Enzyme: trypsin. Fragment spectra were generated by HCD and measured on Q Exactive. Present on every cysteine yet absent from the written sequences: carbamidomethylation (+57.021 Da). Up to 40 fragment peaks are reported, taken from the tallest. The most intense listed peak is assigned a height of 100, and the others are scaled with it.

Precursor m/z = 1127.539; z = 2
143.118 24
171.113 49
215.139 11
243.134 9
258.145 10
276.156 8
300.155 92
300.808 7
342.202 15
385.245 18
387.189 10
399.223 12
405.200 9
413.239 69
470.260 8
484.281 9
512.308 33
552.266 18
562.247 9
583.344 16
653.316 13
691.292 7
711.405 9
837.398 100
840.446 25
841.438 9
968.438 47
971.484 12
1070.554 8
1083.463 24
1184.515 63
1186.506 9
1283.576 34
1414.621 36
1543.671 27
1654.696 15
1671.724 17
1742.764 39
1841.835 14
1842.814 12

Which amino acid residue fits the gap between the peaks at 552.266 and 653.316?
Observed 101.050, residue mass 101.048, matched to threonine (T).

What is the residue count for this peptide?
Peptide length = 20 residues.

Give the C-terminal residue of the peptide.
K = lysine.

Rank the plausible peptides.
AVEIVAQEMVTDMPSTFEEK (99%)

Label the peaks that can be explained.
a2 at 143.12 | b2 at 171.11 | EI-CO internal at 215.14 | EI internal at 243.13 | y2-H2O at 258.15 | y2 at 276.16 | b3 at 300.16 | VEI internal at 342.20 | a4 at 385.25 | y3-H2O at 387.19 | y3 at 405.20 | b4 at 413.24 | b5 at 512.31 | y4 at 552.27 | PSTFE internal at 562.25 | b6 at 583.34 | y5 at 653.32 | PSTFEE internal at 691.29 | b7 at 711.41 | y7 at 837.40 | b8 at 840.45 | y8 at 968.44 | b9 at 971.48 | b10 at 1070.55 | y9 at 1083.46 | y10 at 1184.52 | y11 at 1283.58 | y12 at 1414.62 | y13 at 1543.67 | y14-NH3 at 1654.70 | y14 at 1671.72 | y15 at 1742.76 | y16 at 1841.84